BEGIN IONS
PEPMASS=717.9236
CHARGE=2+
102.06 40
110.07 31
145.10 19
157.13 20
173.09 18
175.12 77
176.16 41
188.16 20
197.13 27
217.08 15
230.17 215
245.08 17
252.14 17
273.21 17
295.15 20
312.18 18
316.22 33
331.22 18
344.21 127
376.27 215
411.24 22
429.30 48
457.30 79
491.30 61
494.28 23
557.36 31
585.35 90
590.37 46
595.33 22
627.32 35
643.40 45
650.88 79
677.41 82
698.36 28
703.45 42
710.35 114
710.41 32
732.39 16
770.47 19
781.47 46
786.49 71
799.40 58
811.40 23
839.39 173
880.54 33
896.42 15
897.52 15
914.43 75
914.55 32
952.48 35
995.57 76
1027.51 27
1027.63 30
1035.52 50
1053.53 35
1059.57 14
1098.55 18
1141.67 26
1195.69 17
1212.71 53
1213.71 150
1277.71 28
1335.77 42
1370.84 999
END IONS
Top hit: [TMT6plex]-NLQM[Oxidation]LVDK[TMT6plex] 0.99
PTMs: a TMT 6/10/11-plex tag on the N-terminus, oxidation on M4 and a TMT 6/10/11-plex tag on K8
Theoretical neutral mass: 1433.8318 Da
Precursor mass error: +0.6 ppm
Matched intensity: 32%
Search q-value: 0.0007
Source protein: VWFA domain-containing protein (NEMVEDRAFT_v1g207953, A7S7E3)
Location: 254-261
Taxon: Nematostella vectensis
Residues the ladder does not order: none
Annotation:
230.17  whole tag
316.22  a1
344.21  b1
376.27  y1
429.30  a2
457.30  b2
491.30  y2
557.36  a3
585.35  b3
590.37  y3
703.45  y4
732.39  b4
781.47  b5-CH4SO
786.49  y5-CH4SO
880.54  b6-CH4SO
914.55  y6-CH4SO
995.57  b7-CH4SO
1027.63  y7-CH4SO
1059.57  b7

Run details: Sample from Nematostella vectensis. enzyme=trypsin. Mass spectrometer used: Q Exactive.